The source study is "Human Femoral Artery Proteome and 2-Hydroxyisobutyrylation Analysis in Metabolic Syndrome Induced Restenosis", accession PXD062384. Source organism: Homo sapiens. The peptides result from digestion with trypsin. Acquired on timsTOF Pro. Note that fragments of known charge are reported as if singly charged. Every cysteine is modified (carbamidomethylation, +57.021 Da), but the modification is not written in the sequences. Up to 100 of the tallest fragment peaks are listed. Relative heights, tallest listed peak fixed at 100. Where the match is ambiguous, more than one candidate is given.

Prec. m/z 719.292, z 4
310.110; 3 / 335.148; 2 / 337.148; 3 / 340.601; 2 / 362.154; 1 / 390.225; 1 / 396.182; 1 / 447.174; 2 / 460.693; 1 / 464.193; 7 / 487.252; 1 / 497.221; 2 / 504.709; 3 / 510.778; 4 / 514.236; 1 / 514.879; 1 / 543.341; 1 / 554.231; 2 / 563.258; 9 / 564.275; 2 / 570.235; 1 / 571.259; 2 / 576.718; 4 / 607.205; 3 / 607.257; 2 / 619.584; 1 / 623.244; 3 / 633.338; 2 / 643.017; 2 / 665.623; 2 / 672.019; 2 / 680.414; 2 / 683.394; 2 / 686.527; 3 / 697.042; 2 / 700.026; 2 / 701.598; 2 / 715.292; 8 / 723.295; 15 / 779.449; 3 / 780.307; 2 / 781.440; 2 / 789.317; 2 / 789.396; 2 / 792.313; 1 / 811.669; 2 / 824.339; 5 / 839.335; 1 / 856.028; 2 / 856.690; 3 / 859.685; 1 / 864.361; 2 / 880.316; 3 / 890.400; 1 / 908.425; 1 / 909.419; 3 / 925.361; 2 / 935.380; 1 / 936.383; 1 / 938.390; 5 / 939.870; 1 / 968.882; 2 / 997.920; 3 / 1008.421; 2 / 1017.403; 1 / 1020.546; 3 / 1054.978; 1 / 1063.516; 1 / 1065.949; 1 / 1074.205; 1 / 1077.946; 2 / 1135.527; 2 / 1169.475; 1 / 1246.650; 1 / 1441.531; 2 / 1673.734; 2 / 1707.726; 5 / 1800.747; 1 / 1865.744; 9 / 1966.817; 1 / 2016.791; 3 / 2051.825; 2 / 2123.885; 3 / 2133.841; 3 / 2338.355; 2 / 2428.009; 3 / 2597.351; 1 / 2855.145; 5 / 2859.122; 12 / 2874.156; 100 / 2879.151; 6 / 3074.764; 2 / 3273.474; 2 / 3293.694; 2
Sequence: DGHHCCLKCFDKFCANTCVECR, almost certain
Modifications: only the fixed ones; Matched intensity: 55%; Bond coverage: 12 of 21
Peak labels:
* 335.148 = y2
* 464.193 = y3
* 563.258 = y4
* 723.295 = y5
* 362.154 = y5^2
* 824.339 = y6
* 938.390 = y7
* 997.920 = y15^2
* 665.623 = y15^3
* 2428.009 = y18
* 310.110 = b3
* 447.174 = b4
* 607.205 = b5
* 880.316 = b7
* 1008.421 = b8
* 504.709 = b8^2
* 1865.744 = b14
* 968.882 = b15^2
* 460.693 = y7-18^2
* 576.718 = y9-17^2
* 925.361 = y14-17^2
* 1017.403 = b16-17^2
* 2133.841 = b17-18
* 2874.156 = prec